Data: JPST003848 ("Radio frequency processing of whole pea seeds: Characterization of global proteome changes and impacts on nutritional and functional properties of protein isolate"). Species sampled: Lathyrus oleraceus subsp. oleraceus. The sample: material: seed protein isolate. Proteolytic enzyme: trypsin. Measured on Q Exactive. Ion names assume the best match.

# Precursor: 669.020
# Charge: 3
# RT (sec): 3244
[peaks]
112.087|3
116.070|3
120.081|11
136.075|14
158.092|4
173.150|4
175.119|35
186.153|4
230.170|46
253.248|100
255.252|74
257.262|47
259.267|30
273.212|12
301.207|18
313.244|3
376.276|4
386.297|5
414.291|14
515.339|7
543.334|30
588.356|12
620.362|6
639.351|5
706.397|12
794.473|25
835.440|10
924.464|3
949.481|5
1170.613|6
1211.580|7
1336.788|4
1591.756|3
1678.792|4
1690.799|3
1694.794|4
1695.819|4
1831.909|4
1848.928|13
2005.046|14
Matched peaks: 112.09 -> Imm-R-NH3, 120.08 -> Imm-F, 136.08 -> Imm-Y, 158.09 -> y1-NH3, 175.12 -> y1, 230.17 -> cleaved tag, 273.21 -> a1, 301.21 -> b1, 386.30 -> a2, 414.29 -> b2, 515.34 -> a3, 543.33 -> b3, 620.36 -> FDK[TMT6plex] internal, 706.40 -> b4, 794.47 -> y4, 835.44 -> b5, 949.48 -> b6, 1170.61 -> y7, 1211.58 -> b8, 1591.76 -> y10, 2005.05 -> precursor
ID: [TMT6plex]-ALEYENFDK[TMT6plex]FDR (0.99)
Mods: a TMT 6/10/11-plex tag on the N-terminus and a TMT 6/10/11-plex tag on K9 | Formula: C86[13C]8H139N19[15N]2O27 | Intensity explained: 47% | Bonds covered: 8 of 11 | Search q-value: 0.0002 | Taxon: Pisum sativum | Residues the ladder does not order: F7-D8, K9-D11